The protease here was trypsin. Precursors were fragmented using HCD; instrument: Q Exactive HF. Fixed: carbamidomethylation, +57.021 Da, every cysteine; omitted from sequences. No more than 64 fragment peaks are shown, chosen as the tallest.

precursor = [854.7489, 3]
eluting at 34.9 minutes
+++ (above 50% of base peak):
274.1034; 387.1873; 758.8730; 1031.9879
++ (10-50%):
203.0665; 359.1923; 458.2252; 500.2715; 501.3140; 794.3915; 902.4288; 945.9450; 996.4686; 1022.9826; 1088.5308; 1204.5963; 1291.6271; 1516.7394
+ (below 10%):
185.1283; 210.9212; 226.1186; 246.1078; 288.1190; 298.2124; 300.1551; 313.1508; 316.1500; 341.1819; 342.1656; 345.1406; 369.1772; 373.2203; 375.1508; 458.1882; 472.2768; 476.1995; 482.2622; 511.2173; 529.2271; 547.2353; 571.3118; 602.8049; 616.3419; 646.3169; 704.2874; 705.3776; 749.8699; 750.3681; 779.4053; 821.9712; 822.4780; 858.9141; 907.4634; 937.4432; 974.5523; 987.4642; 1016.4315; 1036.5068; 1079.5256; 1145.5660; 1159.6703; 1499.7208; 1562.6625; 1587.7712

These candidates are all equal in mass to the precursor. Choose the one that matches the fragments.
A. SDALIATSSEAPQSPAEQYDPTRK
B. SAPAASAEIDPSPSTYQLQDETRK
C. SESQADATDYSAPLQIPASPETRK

Choose A, SDALIATSSEAPQSPAEQYDPTRK. Totals of matched b and y ions: 24 for A, 0 for B and 1 for C.

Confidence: 99%
Peaks accounted for: int. AL = 185.1283 | b2 = 203.0665 | int. PQ = 226.1186 | a3 = 246.1078 | b3 = 274.1034 | int. SEA = 288.1190 | int. ALI = 298.2124 | int. DAL = 300.1551 | int. PQS = 313.1508 | a4 = 359.1923 | b4-H2O = 369.1772 | int. SSEA = 375.1508 | b4 = 387.1873 | a5 = 472.2768 | b5-H2O = 482.2622 | b5 = 500.2715 | y4 = 501.3140 | b6 = 571.3118 | y10++ = 602.8049 | y5 = 616.3419 | y11++ = 646.3169 | int. PAEQYD = 704.2874 | y13-H2O++ = 749.8699 | y13-H2O++ 13C = 750.3681 | y13++ = 758.8730 | y6 = 779.4053 | y14++ = 794.3915 | y15++ = 858.9141 | y16++ = 902.4288 | y7 = 907.4634 | y17++ = 945.9450 | y18-H2O++ = 987.4642 | y18++ = 996.4686 | y19-H2O++ = 1022.9826 | y19++ = 1031.9879 | y8 = 1036.5068 | y20-H2O++ = 1079.5256 | y20++ = 1088.5308 | y10 = 1204.5963 | y11 = 1291.6271 | y13-NH3 = 1499.7208 | y13 = 1516.7394 | y14 = 1587.7712